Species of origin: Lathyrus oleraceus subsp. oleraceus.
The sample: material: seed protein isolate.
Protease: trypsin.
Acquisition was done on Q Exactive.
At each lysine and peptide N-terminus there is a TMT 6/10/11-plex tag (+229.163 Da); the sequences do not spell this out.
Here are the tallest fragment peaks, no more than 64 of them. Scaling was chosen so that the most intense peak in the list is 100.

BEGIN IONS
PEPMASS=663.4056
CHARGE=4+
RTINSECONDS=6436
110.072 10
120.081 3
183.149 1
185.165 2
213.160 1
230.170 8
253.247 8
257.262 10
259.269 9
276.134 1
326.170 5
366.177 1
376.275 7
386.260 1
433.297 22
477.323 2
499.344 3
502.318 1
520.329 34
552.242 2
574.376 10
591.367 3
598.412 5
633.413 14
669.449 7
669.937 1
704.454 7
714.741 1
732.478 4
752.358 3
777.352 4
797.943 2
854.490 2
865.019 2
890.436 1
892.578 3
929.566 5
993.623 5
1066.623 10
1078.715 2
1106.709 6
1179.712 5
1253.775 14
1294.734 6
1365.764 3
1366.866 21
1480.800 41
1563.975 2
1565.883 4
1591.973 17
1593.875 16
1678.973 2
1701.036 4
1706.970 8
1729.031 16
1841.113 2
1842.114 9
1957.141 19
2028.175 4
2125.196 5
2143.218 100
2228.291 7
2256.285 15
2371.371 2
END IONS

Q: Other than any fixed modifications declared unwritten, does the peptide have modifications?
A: None.

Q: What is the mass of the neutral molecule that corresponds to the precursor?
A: The m/z less the proton mass (1.00728), all multiplied by 4, is 2649.593 Da.

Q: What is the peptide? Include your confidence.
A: TIFLPQHIDADLILVVLSGK (confidence 99%)

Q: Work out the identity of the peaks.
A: 110.072 -> H immonium | 120.081 -> F immonium | 230.170 -> tag ion | 366.177 -> internal HID | 376.275 -> y1 | 433.297 -> y2 | 502.318 -> y3-H2O | 520.329 -> y3 | 591.367 -> b3 | 633.413 -> y4 | 669.937 -> y11-H2O(2+) | 704.454 -> b4 | 732.478 -> y5 | 929.566 -> b6 | 1066.623 -> b7 | 1179.712 -> b8 | 1294.734 -> b9 | 1365.764 -> b10 | 1480.800 -> b11 | 1565.883 -> a12 | 1593.875 -> b12 | 1678.973 -> a13 | 1706.970 -> b13

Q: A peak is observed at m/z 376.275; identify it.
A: The peak at m/z 376.275 is y1: the last residue (K), charge 1+.

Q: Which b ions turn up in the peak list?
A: b3, b4, b6, b7, b8, b9, b10, b11, b12 and b13.